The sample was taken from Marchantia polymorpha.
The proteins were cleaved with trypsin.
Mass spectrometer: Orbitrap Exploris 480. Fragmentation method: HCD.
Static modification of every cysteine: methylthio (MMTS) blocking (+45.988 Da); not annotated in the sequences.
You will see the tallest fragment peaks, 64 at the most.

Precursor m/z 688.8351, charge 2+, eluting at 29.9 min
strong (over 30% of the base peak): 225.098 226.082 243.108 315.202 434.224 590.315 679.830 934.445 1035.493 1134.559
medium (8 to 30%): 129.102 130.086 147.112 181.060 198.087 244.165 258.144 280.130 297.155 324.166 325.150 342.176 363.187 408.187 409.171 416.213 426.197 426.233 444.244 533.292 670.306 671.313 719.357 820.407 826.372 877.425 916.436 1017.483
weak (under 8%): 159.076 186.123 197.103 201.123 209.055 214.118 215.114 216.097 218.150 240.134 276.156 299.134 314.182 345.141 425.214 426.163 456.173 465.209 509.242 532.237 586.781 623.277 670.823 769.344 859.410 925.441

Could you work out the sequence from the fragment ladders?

Since the precursor at m/z 688.8351 has charge 2+, its neutral mass is 1375.656 Da.

y series (read from the C-terminus; start 19.018, water plus a proton):
y1 147.112: +128.094 = K
y2 276.156: +129.044 = E
y3 363.187: +87.031 = S
y4 434.224: +71.037 = A
y5 533.292: +99.068 = V
y6 590.315: +57.023 = G
y7 719.357: +129.042 = E
y8 820.407: +101.050 = T
y9 877.425: +57.018 = G
y10 934.445: +57.020 = G
y11 1035.493: +101.048 = T
y12 1134.559: +99.066 = V
Delta (MH+ - last y): 242.10 = a mass that would fit N + Q

Reading from the N-terminal end, the b series starts at a proton (1.007):
b2 243.108: +242.101 = a mass that would fit N + Q
b3 342.176: +99.068 = V

Result: (242.101 Da)VTGGTEGVASEK, incomplete where a mass is shown.

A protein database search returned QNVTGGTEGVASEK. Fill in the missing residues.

242.101 = QN (calculated 242.102)
Whole peptide: calculated 1375.658 Da, measured 1375.656.

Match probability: 0.99
Fragment assignments: y1+ (147.112) | y2+ (276.156) | y3+ (363.187) | y4+ (434.224) | y5+ (533.292) | y6+ (590.315) | y7+ (719.357) | y8+ (820.407) | y9+ (877.425) | y10+ (934.445) | y11+ (1035.493) | y12+ (1134.559) | b2+ (243.108) | b3+ (342.176) | y1-H2O+ (129.102) | y1-NH3+ (130.086) | y2-H2O+ (258.144) | y4-H2O+ (416.213) | y9-H2O+ (859.410) | y10-H2O+ (916.436) | y11-H2O+ (1017.483) | y11-H2O++ (509.242) | b2-H2O+ (225.098) | b2-NH3+ (226.082) | b3-H2O+ (324.166) | b3-NH3+ (325.150) | b4-H2O+ (425.214) | b4-NH3+ (426.197) | b8-H2O+ (769.344) | b9-H2O+ (826.372) | b10-H2O+ (925.441) | a2+ (215.114) | a3+ (314.182) | precursor-H2O++ (679.830) | internal-TG (159.076) | internal-NV-CO (186.123) | internal-TGG-H2O (198.087) | internal-VT (201.123) | internal-NV (214.118) | internal-TGG (216.097) | internal-GGTE (345.141)